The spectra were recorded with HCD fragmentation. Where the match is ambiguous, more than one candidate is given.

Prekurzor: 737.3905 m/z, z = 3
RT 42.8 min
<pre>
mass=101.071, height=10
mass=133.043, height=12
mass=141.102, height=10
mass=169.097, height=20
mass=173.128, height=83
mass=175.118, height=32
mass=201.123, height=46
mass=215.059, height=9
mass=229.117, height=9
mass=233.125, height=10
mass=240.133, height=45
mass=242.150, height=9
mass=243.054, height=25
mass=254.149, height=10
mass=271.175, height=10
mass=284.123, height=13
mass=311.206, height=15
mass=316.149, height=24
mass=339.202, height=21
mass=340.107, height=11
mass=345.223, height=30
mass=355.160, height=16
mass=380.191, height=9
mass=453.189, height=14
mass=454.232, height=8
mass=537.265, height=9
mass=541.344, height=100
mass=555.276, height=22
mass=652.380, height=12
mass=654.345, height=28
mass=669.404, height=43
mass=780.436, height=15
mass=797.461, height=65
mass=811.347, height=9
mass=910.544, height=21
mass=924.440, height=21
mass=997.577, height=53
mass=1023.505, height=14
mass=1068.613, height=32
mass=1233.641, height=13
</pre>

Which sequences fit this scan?
SLDPAAVSAGC(+57.02)LASLQQPVGIR
Confidence: 99%

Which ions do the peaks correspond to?
y(1) at 175.118; y(3) at 345.223; y(5) at 541.344; y(5)^2 at 271.175; y(6) at 669.404; y(7) at 797.461; y(8) at 910.544; y(9) at 997.577; y(10) at 1068.613; b(2) at 201.123; b(3) at 316.149; b(6) at 555.276; b(7) at 654.345; y(6)-NH3 at 652.380; y(7)-NH3 at 780.436; b(6)-H2O at 537.265; a(2) at 173.128; int PA-CO at 141.102; int PA at 169.097; int LD at 229.117; int PAA at 240.133; int LQ at 242.150; int PVG at 254.149; int DPA at 284.123; int PAAV at 339.202; int DPAA at 355.160; imm. Q at 101.071; imm. C(cam) at 133.043

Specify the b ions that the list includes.
b2, b3, b6 and b7.

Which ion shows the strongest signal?
The peak at m/z 541.344 belongs to y(5), i.e. the last 5 residues (PVGIR), charge 1+.

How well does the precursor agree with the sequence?
By calculation the m/z is 737.3914, which means an error of -1.3 ppm.

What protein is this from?
DNA-dependent protein kinase catalytic subunit (PRKDC, P78527), residues 2870 to 2891.